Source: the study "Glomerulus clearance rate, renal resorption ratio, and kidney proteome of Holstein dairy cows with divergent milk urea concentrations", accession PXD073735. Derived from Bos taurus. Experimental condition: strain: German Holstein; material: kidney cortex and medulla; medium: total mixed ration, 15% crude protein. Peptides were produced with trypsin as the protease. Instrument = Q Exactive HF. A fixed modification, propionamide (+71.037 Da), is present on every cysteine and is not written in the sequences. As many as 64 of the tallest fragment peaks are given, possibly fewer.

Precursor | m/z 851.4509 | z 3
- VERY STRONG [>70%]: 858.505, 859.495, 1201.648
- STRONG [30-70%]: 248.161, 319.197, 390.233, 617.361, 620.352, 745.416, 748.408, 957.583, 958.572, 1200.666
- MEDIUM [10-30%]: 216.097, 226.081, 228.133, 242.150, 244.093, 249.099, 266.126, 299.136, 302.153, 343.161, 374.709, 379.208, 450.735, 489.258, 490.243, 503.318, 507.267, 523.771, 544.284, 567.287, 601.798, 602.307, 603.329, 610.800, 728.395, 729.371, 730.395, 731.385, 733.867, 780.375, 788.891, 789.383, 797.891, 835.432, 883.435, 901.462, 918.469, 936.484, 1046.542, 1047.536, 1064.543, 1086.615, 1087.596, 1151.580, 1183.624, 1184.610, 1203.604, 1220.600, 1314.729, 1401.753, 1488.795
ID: QHLQIQSTQSSLN(+0.98)EVIQNLAATK
ID confidence: very likely, 95%
Alternative assignments: n/a
Molecular formula: C108H182N32O39
Precursor mass error: +2.6 ppm
Intensity explained: 74%
Precursor neutral mass: 2551.331 Da
Residues whose order the peaks leave open: Q1-H2
Interpreted peaks: y8 (858.505) | y11 (1201.648) | y7 (745.416) | y3 (319.197) | b6 (748.408) | y4 (390.233) | y9 (957.583) | b5 (620.352) | y6 (617.361) | y2 (248.161) | b6-NH3 (731.385) | b4-NH3 (490.243) | b5-NH3 (603.329) | y10 (1086.615) | b9-NH3 (1047.536) | y7-NH3 (728.395) | b14-H2O^2 (789.383) | b10-H2O^2 (567.287) | b4 (507.267) | int LQ (242.150) | b8 (936.484) | b8-H2O (918.469) | b2-NH3 (249.099) | b22^2 (1203.604) | b3 (379.208) | b6-H2O (730.395) | y5 (503.318) | y14 (1488.795) | b11-H2O^2 (610.800) | y12 (1314.729) | y11-NH3 (1184.610) | b9 (1064.543) | int NL (228.133) | y13 (1401.753) | int QS (216.097) | b10 (1151.580) | b9-H2O^2 (523.771) | b4-H2O (489.258) | b11-H2O (1220.600) | y11-H2O (1183.624) | b7 (835.432) | b6^2 (374.709) | b2 (266.126) | b9-H2O (1046.542) | b13^2 (733.867)